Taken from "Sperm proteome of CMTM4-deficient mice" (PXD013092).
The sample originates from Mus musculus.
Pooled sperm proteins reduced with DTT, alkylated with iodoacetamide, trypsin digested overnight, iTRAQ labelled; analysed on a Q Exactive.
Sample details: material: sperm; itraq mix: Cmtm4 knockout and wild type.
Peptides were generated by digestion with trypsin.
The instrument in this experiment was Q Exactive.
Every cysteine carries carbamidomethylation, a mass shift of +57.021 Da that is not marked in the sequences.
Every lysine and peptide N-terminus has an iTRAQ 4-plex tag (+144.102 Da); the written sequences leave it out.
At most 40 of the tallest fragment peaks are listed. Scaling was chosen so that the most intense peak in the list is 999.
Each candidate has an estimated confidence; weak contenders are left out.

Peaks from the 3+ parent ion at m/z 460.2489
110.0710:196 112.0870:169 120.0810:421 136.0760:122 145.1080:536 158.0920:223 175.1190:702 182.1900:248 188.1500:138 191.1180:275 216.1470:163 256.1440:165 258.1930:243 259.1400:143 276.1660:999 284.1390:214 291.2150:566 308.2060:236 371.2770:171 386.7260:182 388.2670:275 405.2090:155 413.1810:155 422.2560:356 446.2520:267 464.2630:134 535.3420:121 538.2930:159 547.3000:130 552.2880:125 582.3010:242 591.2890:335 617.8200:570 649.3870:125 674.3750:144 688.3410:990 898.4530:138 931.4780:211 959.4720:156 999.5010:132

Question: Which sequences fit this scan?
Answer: AFTARPWETR
Probability: 99%

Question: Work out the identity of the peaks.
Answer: 112.09: immonium R-NH3, 120.08: immonium F, 145.11: tag ion, 158.09: y1-NH3, 175.12: y1, 188.15: a1, 216.15: b1, 256.14: int(PW-CO), 259.14: y2-NH3, 276.17: y2, 284.14: int(PW), 405.21: y3, 413.18: int(PWE), 446.25: b3-H2O, 464.26: b3, 552.29: b8++, 582.30: y9++, 591.29: y4, 674.38: b5-NH3, 688.34: y5, 898.45: y7-NH3, 999.50: y8-NH3

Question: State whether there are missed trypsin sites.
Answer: Count: 0.

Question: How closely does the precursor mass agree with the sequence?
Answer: m/z calculated: 460.2498. Resulting error: -1.9 ppm.

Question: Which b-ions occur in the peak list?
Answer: b1, b3 and b8.

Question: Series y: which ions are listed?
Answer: y1, y2, y3, y4, y5 and y9.